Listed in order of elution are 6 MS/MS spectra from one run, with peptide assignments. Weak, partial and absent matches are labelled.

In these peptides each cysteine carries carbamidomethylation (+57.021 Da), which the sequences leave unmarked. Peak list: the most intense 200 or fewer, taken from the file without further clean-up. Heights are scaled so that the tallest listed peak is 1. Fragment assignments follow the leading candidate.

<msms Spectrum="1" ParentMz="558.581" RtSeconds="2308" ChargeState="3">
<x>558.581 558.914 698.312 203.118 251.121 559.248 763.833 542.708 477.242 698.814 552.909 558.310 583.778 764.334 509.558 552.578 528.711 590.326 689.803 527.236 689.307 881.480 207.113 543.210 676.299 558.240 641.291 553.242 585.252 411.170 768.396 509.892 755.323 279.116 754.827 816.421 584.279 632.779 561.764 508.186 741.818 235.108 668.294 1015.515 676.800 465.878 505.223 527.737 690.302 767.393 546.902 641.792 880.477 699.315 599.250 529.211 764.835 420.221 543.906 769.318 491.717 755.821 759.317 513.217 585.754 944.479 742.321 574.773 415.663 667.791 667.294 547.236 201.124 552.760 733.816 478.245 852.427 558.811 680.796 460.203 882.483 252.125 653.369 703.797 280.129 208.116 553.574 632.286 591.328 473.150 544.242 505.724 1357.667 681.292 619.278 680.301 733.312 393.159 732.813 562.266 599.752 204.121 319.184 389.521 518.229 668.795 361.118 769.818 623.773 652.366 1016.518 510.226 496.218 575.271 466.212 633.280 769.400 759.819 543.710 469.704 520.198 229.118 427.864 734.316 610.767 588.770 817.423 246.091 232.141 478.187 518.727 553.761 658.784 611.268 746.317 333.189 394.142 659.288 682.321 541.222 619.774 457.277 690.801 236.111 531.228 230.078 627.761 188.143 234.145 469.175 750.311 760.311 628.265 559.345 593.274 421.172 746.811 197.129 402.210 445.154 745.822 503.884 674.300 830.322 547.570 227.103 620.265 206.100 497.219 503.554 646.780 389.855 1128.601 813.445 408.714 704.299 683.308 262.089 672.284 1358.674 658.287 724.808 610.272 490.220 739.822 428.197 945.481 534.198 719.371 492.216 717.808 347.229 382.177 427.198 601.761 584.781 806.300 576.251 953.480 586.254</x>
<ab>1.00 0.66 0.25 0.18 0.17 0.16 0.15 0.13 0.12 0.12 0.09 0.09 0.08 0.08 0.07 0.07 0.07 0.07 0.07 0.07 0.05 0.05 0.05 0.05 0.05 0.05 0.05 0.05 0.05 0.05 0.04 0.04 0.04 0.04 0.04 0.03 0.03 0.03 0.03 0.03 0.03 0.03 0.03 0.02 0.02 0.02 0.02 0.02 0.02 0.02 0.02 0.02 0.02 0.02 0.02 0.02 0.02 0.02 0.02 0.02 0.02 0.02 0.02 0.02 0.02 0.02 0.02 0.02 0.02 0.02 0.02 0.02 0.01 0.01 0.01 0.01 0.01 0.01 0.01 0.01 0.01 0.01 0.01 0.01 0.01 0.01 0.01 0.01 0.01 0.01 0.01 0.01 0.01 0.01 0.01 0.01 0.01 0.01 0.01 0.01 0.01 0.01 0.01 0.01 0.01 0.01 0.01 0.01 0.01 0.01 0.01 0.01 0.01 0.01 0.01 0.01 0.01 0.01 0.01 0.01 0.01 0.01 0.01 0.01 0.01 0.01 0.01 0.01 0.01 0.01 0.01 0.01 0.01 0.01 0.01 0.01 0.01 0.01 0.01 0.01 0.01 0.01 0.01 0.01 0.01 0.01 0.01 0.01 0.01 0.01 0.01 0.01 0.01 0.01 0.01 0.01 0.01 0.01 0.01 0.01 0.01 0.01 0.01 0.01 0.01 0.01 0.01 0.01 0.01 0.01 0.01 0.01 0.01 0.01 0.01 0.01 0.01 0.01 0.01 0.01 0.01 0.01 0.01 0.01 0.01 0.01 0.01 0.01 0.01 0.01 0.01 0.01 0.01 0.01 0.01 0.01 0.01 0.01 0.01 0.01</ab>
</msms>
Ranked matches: none found

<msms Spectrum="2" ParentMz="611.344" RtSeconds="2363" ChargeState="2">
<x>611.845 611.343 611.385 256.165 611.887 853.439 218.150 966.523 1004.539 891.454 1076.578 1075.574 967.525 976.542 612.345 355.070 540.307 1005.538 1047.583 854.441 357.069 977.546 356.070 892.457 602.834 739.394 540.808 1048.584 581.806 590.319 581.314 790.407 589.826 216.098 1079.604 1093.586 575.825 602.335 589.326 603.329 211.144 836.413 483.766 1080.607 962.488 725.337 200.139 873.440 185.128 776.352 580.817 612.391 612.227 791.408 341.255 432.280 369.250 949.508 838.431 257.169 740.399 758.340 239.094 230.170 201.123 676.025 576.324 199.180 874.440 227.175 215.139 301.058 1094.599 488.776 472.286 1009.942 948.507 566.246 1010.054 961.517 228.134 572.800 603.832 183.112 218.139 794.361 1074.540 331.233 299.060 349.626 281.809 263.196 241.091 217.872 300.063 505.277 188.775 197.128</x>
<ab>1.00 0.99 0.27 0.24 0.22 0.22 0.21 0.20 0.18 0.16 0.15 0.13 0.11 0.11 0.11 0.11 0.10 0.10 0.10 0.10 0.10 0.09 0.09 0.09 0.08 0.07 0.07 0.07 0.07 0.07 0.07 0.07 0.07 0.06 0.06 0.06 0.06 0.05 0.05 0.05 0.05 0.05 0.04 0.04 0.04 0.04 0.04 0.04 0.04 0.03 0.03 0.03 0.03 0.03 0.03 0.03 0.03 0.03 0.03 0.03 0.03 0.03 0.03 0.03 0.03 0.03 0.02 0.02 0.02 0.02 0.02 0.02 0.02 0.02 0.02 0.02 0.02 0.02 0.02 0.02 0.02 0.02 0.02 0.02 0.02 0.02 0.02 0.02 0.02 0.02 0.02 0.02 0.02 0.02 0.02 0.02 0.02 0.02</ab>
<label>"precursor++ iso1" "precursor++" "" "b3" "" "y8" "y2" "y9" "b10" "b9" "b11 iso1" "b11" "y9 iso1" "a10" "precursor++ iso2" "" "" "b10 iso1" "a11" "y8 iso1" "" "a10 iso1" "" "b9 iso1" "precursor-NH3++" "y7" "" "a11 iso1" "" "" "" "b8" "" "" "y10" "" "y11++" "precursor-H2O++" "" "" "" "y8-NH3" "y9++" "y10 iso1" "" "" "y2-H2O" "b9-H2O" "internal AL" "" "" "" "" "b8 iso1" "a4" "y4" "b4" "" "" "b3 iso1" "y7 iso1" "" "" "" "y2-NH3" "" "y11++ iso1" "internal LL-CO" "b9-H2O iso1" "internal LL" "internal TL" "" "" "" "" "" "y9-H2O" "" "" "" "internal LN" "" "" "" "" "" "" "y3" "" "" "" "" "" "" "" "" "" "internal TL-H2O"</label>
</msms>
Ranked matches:
1. AALLNGVETLAK, carrying a sodium ion in place of a proton (+21.982 Da) at an undetermined site (0.90)
Protein: Mitochondrial heat shock protein 60-like protein (CTHT_0006080, G0RYB3)

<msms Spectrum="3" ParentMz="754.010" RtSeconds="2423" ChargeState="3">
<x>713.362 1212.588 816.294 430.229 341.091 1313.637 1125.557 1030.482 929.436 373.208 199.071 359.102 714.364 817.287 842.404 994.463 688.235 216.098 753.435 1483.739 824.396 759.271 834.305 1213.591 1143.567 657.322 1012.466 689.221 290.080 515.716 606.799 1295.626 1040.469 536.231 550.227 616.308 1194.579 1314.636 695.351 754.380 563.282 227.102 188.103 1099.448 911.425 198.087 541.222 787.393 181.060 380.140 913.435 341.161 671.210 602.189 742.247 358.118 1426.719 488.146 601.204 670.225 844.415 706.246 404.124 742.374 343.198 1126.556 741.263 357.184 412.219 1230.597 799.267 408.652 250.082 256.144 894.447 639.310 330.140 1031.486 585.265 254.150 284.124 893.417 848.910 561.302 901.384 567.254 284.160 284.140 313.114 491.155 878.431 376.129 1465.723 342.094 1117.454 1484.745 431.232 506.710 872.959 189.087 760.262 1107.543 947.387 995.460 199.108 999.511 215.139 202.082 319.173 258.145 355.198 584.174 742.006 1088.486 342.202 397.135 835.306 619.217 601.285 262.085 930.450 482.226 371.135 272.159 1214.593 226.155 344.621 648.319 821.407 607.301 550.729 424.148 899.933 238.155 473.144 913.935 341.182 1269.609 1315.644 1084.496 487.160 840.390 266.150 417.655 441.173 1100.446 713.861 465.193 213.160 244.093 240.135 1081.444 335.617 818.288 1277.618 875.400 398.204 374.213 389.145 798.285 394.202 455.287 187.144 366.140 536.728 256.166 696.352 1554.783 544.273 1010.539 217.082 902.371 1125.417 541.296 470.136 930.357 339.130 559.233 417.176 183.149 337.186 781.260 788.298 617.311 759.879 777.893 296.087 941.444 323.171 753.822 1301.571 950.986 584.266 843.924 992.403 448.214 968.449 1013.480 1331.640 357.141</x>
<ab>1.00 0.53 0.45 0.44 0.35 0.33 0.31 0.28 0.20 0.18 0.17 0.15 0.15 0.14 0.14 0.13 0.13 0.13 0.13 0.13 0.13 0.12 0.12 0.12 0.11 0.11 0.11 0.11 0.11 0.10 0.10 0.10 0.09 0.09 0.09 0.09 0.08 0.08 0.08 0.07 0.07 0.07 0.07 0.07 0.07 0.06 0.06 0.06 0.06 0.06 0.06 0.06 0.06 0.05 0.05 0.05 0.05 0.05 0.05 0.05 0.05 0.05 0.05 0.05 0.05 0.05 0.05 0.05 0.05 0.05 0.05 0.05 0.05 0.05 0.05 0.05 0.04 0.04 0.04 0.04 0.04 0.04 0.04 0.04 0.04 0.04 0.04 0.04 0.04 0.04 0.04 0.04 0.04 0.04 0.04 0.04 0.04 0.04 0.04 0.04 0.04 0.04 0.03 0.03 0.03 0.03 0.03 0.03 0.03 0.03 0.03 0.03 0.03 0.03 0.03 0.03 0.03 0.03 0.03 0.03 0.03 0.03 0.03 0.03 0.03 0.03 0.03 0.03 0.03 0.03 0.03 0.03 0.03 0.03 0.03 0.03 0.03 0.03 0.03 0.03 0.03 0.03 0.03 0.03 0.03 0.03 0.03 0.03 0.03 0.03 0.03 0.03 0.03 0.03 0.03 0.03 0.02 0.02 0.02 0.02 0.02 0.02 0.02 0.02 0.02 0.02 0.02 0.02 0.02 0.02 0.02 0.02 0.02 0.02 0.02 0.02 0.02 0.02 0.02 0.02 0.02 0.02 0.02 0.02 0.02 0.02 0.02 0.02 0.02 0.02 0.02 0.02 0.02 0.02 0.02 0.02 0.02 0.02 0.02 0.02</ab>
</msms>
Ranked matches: no peptide assigned

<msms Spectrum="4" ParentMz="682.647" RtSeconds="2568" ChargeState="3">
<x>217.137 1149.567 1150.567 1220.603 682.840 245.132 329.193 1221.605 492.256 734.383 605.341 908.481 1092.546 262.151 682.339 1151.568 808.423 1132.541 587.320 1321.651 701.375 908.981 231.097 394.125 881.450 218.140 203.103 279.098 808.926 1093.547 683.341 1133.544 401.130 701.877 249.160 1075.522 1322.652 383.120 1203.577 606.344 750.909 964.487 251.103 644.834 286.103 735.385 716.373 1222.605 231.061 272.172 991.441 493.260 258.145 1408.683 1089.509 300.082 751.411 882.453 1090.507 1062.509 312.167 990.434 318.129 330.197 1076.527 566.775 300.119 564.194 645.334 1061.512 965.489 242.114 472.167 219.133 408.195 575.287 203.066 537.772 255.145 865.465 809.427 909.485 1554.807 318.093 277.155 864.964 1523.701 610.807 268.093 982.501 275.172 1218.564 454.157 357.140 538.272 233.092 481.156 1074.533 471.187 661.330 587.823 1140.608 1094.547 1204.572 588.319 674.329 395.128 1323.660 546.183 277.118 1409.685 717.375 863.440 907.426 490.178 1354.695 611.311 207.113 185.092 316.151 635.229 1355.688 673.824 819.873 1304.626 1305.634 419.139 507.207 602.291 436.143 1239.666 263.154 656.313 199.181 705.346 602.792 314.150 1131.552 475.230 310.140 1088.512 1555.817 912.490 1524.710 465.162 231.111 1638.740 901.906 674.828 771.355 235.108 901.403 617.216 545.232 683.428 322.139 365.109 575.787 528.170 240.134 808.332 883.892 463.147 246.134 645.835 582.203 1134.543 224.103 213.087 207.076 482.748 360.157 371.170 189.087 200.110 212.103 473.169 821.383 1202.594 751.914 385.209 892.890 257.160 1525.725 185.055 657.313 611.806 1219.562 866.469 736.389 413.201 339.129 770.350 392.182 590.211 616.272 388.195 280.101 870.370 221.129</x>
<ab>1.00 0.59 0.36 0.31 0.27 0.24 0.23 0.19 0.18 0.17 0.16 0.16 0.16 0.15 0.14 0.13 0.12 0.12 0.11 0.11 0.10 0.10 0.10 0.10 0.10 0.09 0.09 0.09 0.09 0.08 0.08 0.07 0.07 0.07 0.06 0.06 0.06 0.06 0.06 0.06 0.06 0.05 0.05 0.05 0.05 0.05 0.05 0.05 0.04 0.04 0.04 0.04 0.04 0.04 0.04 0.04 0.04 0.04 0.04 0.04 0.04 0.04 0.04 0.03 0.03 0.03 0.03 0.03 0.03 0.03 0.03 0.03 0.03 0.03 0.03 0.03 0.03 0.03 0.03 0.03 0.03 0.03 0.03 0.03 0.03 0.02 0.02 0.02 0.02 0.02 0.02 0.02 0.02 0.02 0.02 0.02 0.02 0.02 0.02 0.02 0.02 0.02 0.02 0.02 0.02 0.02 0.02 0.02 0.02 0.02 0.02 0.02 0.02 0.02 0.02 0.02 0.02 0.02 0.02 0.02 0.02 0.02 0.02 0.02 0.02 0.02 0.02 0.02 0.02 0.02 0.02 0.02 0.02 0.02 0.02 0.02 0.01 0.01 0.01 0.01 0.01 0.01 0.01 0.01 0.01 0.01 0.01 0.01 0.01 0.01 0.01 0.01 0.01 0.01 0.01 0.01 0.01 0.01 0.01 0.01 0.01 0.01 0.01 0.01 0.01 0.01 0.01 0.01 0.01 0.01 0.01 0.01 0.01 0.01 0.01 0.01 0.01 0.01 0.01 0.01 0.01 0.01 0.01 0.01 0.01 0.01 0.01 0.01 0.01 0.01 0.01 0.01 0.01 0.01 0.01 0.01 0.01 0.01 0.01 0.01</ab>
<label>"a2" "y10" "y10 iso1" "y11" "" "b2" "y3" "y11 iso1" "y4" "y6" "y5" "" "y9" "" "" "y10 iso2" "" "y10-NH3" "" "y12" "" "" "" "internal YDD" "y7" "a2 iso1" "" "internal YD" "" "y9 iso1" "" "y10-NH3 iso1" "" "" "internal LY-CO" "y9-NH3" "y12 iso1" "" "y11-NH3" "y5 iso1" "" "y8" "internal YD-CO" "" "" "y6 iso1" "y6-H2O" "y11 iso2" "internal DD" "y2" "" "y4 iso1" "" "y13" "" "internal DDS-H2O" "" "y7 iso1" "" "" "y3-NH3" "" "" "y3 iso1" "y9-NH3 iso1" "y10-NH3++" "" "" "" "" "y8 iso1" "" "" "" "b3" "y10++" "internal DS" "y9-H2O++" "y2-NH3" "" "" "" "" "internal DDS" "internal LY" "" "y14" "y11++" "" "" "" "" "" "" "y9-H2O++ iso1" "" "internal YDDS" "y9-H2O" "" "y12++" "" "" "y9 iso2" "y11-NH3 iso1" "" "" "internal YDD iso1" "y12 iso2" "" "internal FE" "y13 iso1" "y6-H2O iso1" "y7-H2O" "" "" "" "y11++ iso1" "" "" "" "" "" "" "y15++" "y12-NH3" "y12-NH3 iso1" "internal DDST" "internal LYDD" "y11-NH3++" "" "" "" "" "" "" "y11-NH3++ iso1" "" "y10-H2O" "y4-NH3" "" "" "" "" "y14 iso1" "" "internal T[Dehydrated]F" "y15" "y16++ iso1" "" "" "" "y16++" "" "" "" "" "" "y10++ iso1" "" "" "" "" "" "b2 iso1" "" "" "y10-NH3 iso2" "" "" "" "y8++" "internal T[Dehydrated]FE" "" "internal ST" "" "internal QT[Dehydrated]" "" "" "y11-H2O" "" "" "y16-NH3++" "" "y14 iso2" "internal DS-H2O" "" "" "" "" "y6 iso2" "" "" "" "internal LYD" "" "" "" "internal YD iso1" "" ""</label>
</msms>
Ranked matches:
1. MLYDDSTAGQT[Dehydrated]FELYGPR (0.85)
2. other (0.15)
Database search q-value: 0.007; Protein: NADH dehydrogenase (Ubiquinone)-like protein (CTHT_0048740, G0SB35); Residues whose order the peaks leave open: M1-L2, P17-R18

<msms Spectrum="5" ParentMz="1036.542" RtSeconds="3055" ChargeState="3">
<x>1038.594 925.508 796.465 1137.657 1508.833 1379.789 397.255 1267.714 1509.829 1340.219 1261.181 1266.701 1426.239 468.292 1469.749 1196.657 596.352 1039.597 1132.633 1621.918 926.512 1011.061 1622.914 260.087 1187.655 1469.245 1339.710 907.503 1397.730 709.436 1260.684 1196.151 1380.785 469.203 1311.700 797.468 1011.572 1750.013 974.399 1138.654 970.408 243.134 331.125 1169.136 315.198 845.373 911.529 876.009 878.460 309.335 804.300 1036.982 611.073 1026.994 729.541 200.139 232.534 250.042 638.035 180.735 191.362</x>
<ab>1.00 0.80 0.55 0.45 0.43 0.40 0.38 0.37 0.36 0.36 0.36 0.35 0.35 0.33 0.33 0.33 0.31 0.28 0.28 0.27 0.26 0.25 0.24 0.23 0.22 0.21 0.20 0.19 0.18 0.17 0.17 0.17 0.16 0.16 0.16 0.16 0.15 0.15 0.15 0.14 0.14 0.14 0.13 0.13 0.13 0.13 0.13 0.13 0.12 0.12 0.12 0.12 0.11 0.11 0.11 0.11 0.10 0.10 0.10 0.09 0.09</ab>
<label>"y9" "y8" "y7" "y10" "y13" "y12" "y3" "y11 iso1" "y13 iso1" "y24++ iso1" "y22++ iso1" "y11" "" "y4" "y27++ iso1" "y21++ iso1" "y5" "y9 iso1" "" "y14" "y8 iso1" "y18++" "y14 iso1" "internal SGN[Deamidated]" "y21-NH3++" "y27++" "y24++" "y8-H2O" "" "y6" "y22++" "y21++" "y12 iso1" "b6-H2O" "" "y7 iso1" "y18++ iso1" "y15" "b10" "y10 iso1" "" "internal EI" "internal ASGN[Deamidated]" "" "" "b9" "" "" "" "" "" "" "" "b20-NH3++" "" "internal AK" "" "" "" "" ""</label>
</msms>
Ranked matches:
1. VASGN[Deamidated]GTEQEIAEAKIELEVLESLQAHLK (0.95)
Protein: ATP synthase subunit delta, mitochondrial (CTHT_0024170, G0S5B0); Residues whose order the peaks leave open: V1-A2, S3-N5, G6-T7, A12-A14, H27-K29

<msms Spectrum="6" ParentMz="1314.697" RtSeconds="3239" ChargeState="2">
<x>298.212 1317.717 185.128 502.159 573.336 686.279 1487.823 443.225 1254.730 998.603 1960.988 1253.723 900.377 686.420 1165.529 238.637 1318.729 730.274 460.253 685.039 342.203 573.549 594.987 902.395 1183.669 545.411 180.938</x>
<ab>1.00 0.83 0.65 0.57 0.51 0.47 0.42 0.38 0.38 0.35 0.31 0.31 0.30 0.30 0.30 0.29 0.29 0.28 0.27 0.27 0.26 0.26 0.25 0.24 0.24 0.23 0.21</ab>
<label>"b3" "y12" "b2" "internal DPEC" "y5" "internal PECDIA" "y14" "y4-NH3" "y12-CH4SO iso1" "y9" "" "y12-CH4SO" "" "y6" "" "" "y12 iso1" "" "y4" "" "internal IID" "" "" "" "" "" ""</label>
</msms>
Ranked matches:
1. ALIIDPECDIAVATM[Oxidation]AQLLLQQGK with an M+1 precursor (0.90)
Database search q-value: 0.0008; Protein: Mitochondrial import receptor subunit-like protein (CTHT_0062880, G0SE88); Residues whose order the peaks leave open: A1-L2, I4-I10, A11-V12, A13-M15, A16-L18, Q21-K24

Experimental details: The sample was taken from Thermochaetoides thermophila. Purified complex I reduced with TCEP, alkylated with IAA, digested on S-Trap, C18 desalted; nanoLC on 50 cm C18 column, 45 min gradient, Orbitrap Fusion Lumos data-dependent HCD. The sample: material: purified mitochondrial complex I. enzyme=trypsin. Acquired on Orbitrap Fusion Lumos with HCD.